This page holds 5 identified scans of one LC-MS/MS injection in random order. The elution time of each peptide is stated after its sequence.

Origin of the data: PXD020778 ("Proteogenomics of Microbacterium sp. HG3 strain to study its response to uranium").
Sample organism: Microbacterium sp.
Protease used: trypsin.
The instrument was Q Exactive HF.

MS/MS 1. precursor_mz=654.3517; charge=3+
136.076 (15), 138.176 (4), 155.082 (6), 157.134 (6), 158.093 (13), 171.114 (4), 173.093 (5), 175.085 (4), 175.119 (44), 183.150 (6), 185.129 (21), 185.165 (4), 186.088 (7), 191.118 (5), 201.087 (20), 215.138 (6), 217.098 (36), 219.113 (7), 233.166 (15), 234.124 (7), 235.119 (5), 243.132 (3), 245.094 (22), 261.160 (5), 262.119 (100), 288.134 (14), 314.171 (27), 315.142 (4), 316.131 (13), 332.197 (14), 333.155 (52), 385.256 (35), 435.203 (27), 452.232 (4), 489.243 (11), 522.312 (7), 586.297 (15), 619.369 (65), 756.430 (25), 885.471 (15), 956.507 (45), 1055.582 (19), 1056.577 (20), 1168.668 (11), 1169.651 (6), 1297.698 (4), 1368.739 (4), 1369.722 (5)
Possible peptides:
1. FNAFLAELVAEHPHPLR | 99%
Interpreted peaks: 175.119: y1+ | 385.256: y3+ | 522.312: y4+ | 619.369: y5+ | 756.430: y6+ | 885.471: y7+ | 956.507: y8+ | 1055.582: y9+ | 1168.668: y10+ | 1297.698: y11+ | 1368.739: y12+ | 262.119: b2+ | 333.155: b3+ | 158.093: y1-NH3+ | 245.094: b2-NH3+ | 315.142: b3-H2O+ | 316.131: b3-NH3+ | 234.124: a2+ | 157.134: int. LA-CO | 171.114: int. VA | 173.093: int. AE-CO | 185.129: int. LA | 186.088: int. NA | 191.118: int. AF-CO | 201.087: int. AE | 215.138: int. EL-CO | 219.113: int. AF | 233.166: int. FL-CO | 235.119: int. HP | 243.132: int. EL | 261.160: int. FL | 314.171: int. LAE | 332.197: int. AFL | 435.203: int. AEHP | 1056.577: y9+ iso1
Recorded at 78.3 min

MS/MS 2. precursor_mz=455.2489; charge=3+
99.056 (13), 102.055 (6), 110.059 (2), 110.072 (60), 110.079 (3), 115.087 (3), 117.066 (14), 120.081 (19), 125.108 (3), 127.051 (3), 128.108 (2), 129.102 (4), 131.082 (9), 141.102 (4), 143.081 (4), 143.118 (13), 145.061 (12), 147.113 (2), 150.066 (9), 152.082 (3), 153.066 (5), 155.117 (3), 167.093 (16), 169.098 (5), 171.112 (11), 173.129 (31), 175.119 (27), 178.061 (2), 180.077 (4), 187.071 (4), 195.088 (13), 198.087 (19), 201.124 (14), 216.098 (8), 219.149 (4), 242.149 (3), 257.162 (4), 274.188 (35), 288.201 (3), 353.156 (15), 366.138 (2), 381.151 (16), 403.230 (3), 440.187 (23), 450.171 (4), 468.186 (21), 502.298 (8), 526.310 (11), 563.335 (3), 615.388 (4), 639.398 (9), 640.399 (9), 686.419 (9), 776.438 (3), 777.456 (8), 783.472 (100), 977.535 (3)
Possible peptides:
1. LSGEGHPAIVEVR | 99%
Interpreted peaks: 175.119: y1+ | 274.188: y2+ | 403.230: y3+ | 502.298: y4+ | 615.388: y5+ | 686.419: y6+ | 783.472: y7+ | 201.124: b2+ | 257.162: y2-NH3+ | 173.129: a2+ | 117.066: int. SG-CO | 127.051: int. SG-H2O | 141.102: int. PA-CO | 145.061: int. SG | 167.093: int. GH-CO | 169.098: int. PA | 187.071: int. GE | 195.088: int. GH | 381.151: int. GEGH | 102.055: Imm-E | 110.072: Imm-H
Recorded at 24.6 min

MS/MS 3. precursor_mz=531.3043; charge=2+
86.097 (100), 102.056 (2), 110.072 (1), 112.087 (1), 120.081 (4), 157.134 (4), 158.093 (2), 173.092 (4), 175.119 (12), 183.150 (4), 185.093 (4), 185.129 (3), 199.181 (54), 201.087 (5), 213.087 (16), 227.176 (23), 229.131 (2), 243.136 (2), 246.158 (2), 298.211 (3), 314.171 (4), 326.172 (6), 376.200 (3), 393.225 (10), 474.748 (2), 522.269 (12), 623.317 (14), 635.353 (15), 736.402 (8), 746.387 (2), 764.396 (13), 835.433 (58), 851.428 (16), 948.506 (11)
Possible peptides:
1. LLAELEFAR | 99%
Interpreted peaks: 175.119: y1+ | 246.158: y2+ | 393.225: y3+ | 522.269: y4+ | 635.353: y5+ | 764.396: y6+ | 835.433: y7+ | 227.176: b2+ | 298.211: b3+ | 158.093: y1-NH3+ | 229.131: y2-NH3+ | 376.200: y3-NH3+ | 746.387: y6-H2O+ | 199.181: a2+ | 157.134: int. LA-CO | 173.092: int. AE-CO | 185.129: int. LA | 201.087: int. AE | 243.136: int. EL | 314.171: int. LAE | 86.097: Imm-L/I | 102.056: Imm-E | 112.087: Imm-R-NH3 | 120.081: Imm-F
Recorded at 70.4 min

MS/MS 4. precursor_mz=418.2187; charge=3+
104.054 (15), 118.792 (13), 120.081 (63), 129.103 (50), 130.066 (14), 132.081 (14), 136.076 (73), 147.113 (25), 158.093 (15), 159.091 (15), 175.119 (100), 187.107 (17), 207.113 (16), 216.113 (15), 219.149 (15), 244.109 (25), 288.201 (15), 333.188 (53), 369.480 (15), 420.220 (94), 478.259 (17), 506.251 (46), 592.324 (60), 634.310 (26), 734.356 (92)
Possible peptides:
1. RYWIDVSGTR | 99%
Interpreted peaks: 175.119: y1+ | 333.188: y3+ | 420.220: y4+ | 634.310: y6+ | 506.251: b3+ | 734.356: b5+ | 158.093: y1-NH3+ | 478.259: a3+ | 187.107: int. VS | 136.076: Imm-Y | 159.091: Imm-W
Recorded at 45.0 min

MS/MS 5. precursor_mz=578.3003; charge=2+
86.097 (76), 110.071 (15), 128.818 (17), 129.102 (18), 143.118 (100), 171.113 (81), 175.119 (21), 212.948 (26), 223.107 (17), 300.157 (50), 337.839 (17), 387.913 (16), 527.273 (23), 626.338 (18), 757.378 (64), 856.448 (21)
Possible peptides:
1. GLEVMVHQSR | 99%
Interpreted peaks: 175.119: y1+ | 527.273: y4+ | 626.338: y5+ | 757.378: y6+ | 856.448: y7+ | 171.113: b2+ | 300.157: b3+ | 143.118: a2+ | 86.097: Imm-L/I | 110.071: Imm-H
Recorded at 23.6 min